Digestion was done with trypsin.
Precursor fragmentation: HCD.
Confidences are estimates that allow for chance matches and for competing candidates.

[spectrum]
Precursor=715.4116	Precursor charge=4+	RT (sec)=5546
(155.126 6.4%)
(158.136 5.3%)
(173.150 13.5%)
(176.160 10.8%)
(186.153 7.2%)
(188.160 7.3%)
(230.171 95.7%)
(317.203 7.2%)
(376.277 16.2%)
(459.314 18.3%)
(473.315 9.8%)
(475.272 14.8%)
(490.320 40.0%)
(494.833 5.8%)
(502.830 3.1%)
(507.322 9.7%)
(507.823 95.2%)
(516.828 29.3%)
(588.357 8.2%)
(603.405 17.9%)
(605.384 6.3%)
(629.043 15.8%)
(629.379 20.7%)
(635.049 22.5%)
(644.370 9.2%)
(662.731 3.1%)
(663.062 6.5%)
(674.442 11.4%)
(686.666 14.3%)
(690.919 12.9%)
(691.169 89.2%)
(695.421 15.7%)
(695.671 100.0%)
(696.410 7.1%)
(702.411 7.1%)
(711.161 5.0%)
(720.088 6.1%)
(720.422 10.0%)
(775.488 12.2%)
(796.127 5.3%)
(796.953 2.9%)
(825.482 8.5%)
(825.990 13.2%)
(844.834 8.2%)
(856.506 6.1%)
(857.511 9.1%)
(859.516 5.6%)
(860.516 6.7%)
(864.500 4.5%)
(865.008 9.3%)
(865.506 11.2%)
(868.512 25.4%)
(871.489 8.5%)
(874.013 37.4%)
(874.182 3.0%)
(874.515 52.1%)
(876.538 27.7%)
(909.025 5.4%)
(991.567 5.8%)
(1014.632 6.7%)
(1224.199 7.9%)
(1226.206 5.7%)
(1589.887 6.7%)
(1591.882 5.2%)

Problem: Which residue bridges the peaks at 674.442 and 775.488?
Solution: A difference of 101.046 is observed; it matches threonine (T), residue mass 101.048.

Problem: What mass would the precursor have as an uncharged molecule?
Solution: 2857.617 Da, i.e. (m/z − 1.00728) × 4.

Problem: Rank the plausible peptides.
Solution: (tmt)-SGTLK(tmt)S(ph)PPK(tmt)GFDTTAINK(tmt) (99%)

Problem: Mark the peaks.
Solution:
230.171	whole tag
507.823	b(6)-H3PO4++
874.515	y(12)++ 13C
490.320	y(2)+
874.013	y(12)++
876.538	y(6)+
603.405	y(3)+
376.277	y(1)+
475.272	b(3)+
825.990	y(11)++ 13C
690.919	precursor-H3PO4++++
775.488	y(5)+
674.442	y(4)+
865.506	y(12)-NH3++
473.315	b(5)++
865.008	y(12)-H2O++
825.482	y(11)++
871.489	int(PPK(tmt)GFD)
588.357	b(4)+
317.203	b(1)+
1014.632	b(6)-H3PO4+
991.567	y(7)+
859.516	y(6)-NH3+
711.161	precursor-NH3++++

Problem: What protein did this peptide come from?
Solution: Rho guanine nucleotide exchange factor 7 (Arhgef7, Q9ES28), residues 231 to 248.

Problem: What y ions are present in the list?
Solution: y1, y2, y3, y4, y5, y6, y7, y11 and y12.